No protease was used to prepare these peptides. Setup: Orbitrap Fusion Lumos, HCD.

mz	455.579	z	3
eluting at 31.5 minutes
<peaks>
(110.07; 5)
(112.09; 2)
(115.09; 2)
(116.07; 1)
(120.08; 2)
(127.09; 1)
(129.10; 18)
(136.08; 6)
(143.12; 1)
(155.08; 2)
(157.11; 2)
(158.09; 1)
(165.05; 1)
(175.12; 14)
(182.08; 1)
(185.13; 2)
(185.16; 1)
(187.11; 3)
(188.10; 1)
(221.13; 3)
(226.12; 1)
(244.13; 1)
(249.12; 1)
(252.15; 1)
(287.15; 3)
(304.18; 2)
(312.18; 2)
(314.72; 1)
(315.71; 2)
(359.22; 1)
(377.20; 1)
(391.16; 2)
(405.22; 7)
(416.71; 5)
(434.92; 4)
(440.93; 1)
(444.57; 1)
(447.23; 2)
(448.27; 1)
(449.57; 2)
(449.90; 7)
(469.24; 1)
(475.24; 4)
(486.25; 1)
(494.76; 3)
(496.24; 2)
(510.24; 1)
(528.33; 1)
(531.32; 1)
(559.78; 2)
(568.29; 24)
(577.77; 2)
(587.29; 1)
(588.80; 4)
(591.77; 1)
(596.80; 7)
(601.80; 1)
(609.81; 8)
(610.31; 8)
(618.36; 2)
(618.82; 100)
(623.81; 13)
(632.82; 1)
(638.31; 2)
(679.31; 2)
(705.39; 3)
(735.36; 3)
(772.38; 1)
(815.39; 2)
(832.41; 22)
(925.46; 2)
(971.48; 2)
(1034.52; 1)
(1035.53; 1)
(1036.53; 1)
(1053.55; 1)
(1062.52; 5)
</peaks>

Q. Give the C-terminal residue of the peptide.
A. Arginine (R)

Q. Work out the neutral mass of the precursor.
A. In daltons, 1363.715, from (m/z − 1.00728) × 3.

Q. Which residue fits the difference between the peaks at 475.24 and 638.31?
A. Subtraction gives 163.07, which matches the residue mass of tyrosine (Y) (163.06).

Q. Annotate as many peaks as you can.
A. 110.07 immonium H | 112.09 immonium R-NH3 | 120.08 immonium F | 136.08 immonium Y | 157.11 y1-H2O+ | 158.09 y1-NH3+ | 175.12 y1+ | 221.13 TF-CO internal | 249.12 TF internal | 304.18 FR internal | 312.18 y2+ | 405.22 TFR internal | 416.71 y6++ | 449.57 precursor-H2O+++ | 449.90 precursor-NH3+++ | 475.24 y3+ | 486.25 y7-NH3++ | 494.76 y7++ | 559.78 y8-NH3++ | 568.29 y8++ | 587.29 b9-NH3++ | 609.81 y9-H2O++ | 610.31 y9-NH3++ | 618.82 y9++ | 638.31 y4+ | 735.36 y5+ | 815.39 y6-NH3+ | 832.41 y6+ | 971.48 y7-NH3+ | 1036.53 b8-NH3+ | 1053.55 b8+

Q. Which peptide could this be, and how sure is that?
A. KTFRPPYYHR - almost certain, 99%
Another precursor seems to contribute: RYKPLSSSAVVR, charge 3, m/z 454.93; its peaks: 448.27 b3+ | 531.32 y5+ | 618.36 y6+ | 705.39 y7+